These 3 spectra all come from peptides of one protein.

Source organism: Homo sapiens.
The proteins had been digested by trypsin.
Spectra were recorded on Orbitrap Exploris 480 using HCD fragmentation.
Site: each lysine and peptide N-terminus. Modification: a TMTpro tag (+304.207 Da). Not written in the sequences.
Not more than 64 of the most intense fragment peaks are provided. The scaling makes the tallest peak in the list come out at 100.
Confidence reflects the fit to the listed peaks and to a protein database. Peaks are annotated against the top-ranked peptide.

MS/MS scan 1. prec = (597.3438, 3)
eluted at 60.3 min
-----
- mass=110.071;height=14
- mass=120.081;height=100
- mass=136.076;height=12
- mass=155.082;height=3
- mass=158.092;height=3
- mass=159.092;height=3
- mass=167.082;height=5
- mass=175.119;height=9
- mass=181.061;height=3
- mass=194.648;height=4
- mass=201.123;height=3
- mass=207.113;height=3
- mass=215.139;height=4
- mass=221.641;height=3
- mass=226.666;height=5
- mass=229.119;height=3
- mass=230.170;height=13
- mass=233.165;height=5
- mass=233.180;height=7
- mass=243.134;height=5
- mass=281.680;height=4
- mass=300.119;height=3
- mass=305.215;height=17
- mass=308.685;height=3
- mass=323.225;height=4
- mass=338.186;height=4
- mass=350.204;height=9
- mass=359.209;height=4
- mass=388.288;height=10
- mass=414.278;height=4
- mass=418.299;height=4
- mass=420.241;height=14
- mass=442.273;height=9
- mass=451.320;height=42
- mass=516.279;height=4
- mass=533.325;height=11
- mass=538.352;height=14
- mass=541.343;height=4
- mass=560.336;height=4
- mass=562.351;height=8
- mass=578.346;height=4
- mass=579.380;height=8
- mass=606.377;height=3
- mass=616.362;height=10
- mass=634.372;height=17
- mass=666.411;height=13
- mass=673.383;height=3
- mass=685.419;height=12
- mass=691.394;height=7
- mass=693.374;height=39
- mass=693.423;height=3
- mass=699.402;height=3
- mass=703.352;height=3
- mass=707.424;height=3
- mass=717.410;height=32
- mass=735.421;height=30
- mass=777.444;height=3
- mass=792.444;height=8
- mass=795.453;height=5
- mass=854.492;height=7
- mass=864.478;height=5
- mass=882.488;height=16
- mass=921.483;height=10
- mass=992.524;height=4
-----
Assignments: 451.320 is y1; 579.380 is y2; 666.411 is y3; 795.453 is y4; 420.241 is b1; 533.325 is b2; 634.372 is b3; 735.421 is b4; 882.488 is b5; 562.351 is y2-NH3; 281.680 is y2-NH3++; 777.444 is y4-H2O; 616.362 is b3-H2O; 717.410 is b4-H2O; 864.478 is b5-H2O; 606.377 is a3; 707.424 is a4; 854.492 is a5; 215.139 is internal LT; 243.134 is internal LE; 120.081 is imm(F); 305.215 is cleaved tag
Best candidate: DLTTFLESQK
Conf.: firm

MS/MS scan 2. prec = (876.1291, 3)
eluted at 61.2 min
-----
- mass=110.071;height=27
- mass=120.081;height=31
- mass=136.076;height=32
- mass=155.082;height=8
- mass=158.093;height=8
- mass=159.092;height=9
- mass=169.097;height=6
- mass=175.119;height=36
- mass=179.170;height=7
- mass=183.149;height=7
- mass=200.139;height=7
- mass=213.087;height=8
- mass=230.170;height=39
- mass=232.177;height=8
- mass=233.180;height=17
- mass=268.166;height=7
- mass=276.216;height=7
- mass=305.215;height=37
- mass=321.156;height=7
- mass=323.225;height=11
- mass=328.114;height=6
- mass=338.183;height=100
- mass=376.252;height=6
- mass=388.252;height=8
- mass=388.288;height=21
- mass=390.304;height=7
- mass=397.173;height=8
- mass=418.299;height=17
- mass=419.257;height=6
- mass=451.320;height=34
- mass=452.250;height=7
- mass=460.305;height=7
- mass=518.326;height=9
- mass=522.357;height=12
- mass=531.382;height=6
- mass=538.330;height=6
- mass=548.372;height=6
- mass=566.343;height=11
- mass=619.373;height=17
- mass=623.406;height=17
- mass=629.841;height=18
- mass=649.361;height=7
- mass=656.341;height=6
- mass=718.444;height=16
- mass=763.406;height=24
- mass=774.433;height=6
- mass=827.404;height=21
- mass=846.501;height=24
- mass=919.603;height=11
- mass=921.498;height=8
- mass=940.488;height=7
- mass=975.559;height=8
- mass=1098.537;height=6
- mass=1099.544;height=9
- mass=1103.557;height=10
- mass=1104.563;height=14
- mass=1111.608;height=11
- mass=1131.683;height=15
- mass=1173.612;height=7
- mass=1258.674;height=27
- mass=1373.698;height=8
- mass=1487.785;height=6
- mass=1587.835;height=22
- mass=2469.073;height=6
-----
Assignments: 175.119 is y1; 338.183 is y2; 1111.608 is y6; 1258.674 is y7; 629.841 is y7++; 1373.698 is y8; 1587.835 is y10; 452.250 is b1; 656.341 is b3; 827.404 is b5; 940.488 is b6; 158.093 is y1-NH3; 321.156 is y2-NH3; 649.361 is b4-CH4SO; 763.406 is b5-CH4SO; 975.559 is b7-CH4SO; 774.433 is internal PKED; 120.081 is imm(F); 136.076 is imm(Y); 305.215 is cleaved tag
Best candidate: M[+15.9949]GFGNLVTLDFPKEDYR
Conf.: firm

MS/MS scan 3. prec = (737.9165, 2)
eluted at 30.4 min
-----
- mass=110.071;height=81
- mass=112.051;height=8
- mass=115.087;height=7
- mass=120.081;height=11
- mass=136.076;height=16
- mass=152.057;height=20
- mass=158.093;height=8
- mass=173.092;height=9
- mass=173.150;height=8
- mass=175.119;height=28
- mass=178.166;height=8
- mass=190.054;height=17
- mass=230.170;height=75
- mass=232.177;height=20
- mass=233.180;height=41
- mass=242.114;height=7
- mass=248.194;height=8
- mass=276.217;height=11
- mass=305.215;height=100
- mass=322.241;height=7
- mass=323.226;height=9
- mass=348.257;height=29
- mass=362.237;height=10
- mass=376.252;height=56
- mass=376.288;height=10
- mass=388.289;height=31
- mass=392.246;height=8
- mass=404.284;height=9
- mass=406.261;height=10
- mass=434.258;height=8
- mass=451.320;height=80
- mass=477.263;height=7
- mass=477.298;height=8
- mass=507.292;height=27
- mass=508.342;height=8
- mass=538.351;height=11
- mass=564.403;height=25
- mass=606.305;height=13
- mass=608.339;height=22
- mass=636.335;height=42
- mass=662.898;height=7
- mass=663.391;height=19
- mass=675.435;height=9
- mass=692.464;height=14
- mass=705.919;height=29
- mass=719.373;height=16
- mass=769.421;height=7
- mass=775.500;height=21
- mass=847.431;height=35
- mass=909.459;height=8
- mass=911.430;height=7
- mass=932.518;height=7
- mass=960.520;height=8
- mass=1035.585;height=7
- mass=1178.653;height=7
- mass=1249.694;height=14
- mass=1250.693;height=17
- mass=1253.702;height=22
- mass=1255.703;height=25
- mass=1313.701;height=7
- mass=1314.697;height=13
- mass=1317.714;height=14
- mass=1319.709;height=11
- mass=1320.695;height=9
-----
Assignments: 451.320 is y1; 564.403 is y2; 692.464 is y3; 376.252 is b1; 507.292 is b2; 636.335 is b3; 911.430 is b5; 675.435 is y3-NH3; 775.500 is y4-CH4SO; 1035.585 is y6-CH4SO; 719.373 is b4-CH4SO; 847.431 is b5-CH4SO; 960.520 is b6-CH4SO; 348.257 is a1; 608.339 is a3; 705.919 is p-CH4SO++; 305.215 is cleaved tag
Best candidate: AMEM[+15.9949]QIK
Conf.: firm

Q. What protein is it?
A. Serine/threonine-protein kinase TAO3 (TAOK3, Q9H2K8).

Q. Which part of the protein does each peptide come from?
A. DLTTFLESQK (544-553), AMEMQIK (714-720), MGFGNLVTLDFPKEDYR (882-898).

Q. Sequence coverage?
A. A total of 34 of 898 residues (4%).